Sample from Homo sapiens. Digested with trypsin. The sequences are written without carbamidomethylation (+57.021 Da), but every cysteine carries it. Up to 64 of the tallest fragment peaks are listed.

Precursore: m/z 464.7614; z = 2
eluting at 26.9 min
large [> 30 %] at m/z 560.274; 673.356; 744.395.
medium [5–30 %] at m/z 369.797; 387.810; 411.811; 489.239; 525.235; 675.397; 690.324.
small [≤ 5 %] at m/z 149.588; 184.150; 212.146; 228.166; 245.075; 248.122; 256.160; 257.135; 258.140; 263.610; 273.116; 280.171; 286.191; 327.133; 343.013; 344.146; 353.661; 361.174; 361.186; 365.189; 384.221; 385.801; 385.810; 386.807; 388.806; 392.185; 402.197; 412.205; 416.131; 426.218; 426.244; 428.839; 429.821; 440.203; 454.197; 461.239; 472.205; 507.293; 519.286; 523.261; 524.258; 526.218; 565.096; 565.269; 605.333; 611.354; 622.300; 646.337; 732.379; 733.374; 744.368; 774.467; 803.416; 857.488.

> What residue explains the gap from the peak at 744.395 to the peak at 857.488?
The spacing of 113.093 matches leucine or isoleucine (L/I), whose residue mass is 113.084.

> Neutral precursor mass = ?
Evaluating 2 × (m/z − 1.00728) gives 927.508 Da.

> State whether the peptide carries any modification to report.
None.

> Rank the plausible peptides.
1. ALALAQADR 99%

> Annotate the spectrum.
ion	m/z
a3	228.166
b3	256.160
y2-NH3	273.116
y3	361.186
int ALAQ	384.221
y4-NH3	472.205
y4	489.239
y5	560.274
y6	673.356
y7	744.395
y8	857.488

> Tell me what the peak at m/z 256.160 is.
The peak at m/z 256.160 comes from b3, that is, the first 3 residues (ALA), charge 1+.

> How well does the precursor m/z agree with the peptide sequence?
theoretical_mz=464.7642; error=-6.0 ppm.

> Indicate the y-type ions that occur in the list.
y3, y4, y5, y6, y7 and y8.

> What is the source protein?
Protein CIP2A (CIP2A, Q8TCG1), residues 648 to 656.